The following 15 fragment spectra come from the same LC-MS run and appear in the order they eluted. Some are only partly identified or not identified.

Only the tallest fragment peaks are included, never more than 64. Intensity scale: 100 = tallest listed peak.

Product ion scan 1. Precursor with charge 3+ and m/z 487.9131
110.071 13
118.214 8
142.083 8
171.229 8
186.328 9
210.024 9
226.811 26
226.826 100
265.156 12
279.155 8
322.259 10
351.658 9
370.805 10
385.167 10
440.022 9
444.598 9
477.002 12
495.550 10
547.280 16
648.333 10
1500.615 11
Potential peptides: not identified
Neutral mass: 1460.717 Da

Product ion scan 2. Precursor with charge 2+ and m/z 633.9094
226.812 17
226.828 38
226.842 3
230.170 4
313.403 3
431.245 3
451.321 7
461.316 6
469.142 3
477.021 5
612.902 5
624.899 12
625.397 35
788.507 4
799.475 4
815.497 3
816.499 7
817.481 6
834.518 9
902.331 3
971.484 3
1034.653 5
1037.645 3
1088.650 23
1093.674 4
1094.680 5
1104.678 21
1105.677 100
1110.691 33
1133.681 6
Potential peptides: unassigned
Neutral mass: 1265.804 Da

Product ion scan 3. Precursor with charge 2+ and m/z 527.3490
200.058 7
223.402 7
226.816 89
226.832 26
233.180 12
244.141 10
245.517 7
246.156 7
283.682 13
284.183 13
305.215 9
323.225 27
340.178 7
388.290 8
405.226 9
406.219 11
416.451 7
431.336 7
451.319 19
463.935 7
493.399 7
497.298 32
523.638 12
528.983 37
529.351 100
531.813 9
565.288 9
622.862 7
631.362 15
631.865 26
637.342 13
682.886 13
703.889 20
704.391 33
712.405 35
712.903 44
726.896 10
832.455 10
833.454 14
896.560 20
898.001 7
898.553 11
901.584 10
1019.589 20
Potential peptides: no peptide assigned
Neutral mass: 1052.683 Da

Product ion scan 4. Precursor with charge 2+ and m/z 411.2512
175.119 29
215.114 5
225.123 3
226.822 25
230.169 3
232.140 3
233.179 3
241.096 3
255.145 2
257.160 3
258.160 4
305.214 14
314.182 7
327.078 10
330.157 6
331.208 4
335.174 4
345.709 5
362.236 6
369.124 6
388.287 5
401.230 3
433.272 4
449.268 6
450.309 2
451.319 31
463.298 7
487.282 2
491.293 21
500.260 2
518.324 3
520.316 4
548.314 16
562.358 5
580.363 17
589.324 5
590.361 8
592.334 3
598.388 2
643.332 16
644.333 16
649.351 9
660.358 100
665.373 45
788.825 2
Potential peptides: not identified
Neutral mass: 820.488 Da

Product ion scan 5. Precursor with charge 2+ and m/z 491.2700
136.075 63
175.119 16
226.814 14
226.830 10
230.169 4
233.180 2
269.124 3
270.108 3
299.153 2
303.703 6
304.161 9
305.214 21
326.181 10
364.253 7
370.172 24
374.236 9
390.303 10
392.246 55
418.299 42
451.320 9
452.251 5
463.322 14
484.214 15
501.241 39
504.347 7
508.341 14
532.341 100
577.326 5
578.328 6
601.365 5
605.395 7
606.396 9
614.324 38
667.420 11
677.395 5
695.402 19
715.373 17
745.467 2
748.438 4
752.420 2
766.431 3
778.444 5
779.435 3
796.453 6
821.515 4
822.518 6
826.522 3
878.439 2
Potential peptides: none found
Neutral mass: 980.525 Da

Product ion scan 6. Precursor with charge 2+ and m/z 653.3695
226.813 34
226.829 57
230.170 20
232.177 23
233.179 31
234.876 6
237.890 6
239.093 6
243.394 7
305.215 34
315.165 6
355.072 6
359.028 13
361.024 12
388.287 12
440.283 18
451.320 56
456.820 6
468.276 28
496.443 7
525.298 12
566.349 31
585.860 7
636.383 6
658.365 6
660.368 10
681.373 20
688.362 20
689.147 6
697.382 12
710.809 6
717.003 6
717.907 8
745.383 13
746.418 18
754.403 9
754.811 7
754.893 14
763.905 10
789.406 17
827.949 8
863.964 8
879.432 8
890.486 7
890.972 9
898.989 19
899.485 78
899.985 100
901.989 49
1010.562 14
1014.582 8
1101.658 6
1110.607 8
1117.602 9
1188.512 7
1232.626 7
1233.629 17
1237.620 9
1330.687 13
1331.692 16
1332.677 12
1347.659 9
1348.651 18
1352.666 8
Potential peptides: not identified
Neutral mass: 1304.724 Da

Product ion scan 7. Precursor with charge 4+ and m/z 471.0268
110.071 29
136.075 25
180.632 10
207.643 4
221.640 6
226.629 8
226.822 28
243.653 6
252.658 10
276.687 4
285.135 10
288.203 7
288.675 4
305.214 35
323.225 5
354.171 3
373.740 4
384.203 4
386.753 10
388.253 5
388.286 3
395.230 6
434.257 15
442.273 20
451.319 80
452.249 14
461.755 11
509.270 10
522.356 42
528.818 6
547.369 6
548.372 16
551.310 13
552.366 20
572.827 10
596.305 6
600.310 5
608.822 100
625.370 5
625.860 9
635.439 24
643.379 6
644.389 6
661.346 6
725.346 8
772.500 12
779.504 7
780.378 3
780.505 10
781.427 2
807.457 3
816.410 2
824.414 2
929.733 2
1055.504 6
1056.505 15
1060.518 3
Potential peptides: no peptide assigned
Neutral mass: 1880.078 Da
Several fragments fit a peptide of similar m/z: [TMTpro]-M[Oxidation]GSEVFHHLAK[TMTpro] (4+), giving y1+ 451.319, b2+ 509.270, y2+ 522.356, b3+ 596.305, y3+ 635.439, b4+ 725.346, y4+ 772.500, b5+ 824.414

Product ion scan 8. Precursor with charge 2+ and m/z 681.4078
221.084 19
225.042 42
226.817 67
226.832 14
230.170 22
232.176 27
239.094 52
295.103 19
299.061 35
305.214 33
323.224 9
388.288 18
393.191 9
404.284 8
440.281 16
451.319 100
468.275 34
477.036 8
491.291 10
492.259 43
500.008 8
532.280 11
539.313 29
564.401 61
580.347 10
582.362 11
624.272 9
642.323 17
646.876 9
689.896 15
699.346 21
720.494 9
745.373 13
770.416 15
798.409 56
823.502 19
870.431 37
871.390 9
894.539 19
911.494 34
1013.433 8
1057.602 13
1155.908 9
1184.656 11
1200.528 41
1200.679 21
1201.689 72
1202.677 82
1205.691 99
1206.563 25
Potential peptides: not identified
Neutral mass: 1360.801 Da

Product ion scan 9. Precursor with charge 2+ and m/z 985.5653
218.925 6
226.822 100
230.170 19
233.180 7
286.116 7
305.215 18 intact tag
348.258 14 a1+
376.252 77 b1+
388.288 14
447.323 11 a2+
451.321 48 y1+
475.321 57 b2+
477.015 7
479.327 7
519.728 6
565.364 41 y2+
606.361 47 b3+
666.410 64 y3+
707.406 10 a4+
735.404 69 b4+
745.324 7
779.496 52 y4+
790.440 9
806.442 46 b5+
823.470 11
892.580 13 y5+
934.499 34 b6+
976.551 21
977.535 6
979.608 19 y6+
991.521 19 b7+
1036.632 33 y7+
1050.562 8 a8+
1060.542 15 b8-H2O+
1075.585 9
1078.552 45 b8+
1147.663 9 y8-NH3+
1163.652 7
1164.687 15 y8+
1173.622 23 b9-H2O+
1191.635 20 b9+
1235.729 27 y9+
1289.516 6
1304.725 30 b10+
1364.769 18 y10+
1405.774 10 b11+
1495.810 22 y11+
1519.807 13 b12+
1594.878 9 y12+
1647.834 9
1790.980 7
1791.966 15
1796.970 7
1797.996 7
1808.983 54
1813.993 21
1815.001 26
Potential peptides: {"[TMTpro]-AVMEAQGSILTNK[TMTpro]": "99%"}
Formula: C73[13C]14H150N18[15N]4O26S; Error: -0.1 ppm; Share of listed intensity explained: 70%; Protein: Serine hydroxymethyltransferase (glyA, Q6MLK1); Position in protein: 42-54; Species: Bdellovibrio bacteriovorus; Neutral mass: 1969.116 Da

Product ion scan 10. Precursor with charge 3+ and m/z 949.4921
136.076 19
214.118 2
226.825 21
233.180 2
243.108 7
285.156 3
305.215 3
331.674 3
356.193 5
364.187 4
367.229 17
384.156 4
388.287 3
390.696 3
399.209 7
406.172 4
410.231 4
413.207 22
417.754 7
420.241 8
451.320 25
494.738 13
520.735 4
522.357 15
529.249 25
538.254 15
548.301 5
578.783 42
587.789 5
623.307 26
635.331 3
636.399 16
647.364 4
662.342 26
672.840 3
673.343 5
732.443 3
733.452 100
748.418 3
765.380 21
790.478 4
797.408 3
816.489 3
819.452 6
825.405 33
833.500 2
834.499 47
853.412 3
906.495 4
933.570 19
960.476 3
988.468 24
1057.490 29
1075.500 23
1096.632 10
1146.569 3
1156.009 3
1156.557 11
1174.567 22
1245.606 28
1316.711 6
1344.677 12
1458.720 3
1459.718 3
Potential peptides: no confident match
Neutral mass: 2845.454 Da

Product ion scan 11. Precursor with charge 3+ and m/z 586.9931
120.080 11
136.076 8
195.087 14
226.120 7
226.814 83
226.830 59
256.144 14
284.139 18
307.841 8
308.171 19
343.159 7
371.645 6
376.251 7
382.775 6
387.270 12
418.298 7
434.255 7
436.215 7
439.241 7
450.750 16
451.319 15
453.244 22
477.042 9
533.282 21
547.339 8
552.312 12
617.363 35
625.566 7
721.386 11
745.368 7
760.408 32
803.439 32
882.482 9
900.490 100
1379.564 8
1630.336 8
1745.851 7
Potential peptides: none found
Neutral mass: 1757.957 Da

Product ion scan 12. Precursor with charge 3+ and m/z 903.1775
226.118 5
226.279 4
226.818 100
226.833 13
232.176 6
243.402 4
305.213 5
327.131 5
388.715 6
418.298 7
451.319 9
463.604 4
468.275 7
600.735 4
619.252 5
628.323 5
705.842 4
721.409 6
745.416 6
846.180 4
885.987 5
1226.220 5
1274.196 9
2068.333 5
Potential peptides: no reliable match
Neutral mass: 2706.511 Da

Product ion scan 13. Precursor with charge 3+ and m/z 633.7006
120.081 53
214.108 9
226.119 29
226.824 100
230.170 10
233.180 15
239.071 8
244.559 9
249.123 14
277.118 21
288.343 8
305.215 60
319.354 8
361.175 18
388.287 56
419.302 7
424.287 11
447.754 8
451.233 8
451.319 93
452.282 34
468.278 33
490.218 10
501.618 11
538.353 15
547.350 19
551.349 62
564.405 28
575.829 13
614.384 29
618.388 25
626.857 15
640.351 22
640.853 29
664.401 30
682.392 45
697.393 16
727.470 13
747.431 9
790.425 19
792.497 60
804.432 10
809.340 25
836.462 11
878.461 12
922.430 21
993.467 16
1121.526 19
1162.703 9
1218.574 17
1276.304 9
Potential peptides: not identified
Neutral mass: 1898.080 Da

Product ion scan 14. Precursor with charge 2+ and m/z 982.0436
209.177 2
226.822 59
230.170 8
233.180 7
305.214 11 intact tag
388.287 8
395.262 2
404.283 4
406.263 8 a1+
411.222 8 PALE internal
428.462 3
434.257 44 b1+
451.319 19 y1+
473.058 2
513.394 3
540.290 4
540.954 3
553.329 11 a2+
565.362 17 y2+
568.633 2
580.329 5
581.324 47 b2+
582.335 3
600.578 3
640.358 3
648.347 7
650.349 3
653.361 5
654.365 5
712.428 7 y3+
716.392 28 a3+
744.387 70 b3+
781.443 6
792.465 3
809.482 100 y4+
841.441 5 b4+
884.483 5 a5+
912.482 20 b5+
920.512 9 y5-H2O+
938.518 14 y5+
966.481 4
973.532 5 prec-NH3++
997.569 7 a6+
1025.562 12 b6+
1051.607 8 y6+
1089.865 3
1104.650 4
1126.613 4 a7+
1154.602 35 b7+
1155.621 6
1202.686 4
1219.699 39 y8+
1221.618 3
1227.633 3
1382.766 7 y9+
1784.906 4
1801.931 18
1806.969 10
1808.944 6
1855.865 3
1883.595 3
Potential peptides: {"[TMTpro]-EFYPALEPFNK[TMTpro]": "99%"}
Formula: C82[13C]14H141N15[15N]4O24; Error: -1.1 ppm; Share of listed intensity explained: 71%; Protein: Proline iminopeptidase (pip, Q6MHR0); Position in protein: 3-13; Species: Bdellovibrio bacteriovorus; Neutral mass: 1962.073 Da

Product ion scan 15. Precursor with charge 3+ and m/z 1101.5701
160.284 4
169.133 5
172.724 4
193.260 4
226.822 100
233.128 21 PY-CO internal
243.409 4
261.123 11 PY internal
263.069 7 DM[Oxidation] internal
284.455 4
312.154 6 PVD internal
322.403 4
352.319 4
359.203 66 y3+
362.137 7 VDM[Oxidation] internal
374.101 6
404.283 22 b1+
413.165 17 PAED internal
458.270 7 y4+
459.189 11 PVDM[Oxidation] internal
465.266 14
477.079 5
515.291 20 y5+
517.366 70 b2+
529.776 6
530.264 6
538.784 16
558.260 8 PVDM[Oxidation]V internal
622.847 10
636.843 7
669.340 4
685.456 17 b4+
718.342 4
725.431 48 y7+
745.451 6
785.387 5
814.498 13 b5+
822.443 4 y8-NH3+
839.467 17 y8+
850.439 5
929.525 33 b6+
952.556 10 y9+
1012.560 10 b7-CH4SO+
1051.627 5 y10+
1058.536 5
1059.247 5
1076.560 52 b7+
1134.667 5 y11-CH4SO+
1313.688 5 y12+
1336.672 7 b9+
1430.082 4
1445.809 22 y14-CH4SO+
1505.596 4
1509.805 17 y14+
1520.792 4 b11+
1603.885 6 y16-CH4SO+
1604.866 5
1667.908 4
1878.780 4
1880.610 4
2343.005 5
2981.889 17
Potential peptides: {"[TMTpro]-VLPAEDM[Oxidation]PYLADGTPVDM[Oxidation]VLNPLGVPSR": "99%"}
Formula: C140[13C]7H237N33[15N]2O46S2; Error: -0.4 ppm; Share of listed intensity explained: 66%; Protein: DNA-directed RNA polymerase subunit beta (rpoB, Q6MJ09); Position in protein: 1120-1147; Species: Bdellovibrio bacteriovorus; Neutral mass: 3301.688 Da

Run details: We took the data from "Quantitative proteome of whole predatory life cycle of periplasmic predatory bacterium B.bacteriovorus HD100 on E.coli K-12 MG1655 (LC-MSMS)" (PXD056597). Source organism: Bdellovibrio bacteriovorus HD100. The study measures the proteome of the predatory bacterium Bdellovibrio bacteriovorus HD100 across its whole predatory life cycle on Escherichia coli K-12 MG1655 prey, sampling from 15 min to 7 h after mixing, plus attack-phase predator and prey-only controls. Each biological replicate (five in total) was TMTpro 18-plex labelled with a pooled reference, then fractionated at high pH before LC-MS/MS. Conditions of this sample: strain: HD100 and K-12 MG1655; material: cell pellet; genotype: wild type; medium: Ca/HEPES buffer. Protease used: trypsin. Mass spectrometer: Orbitrap Fusion Lumos.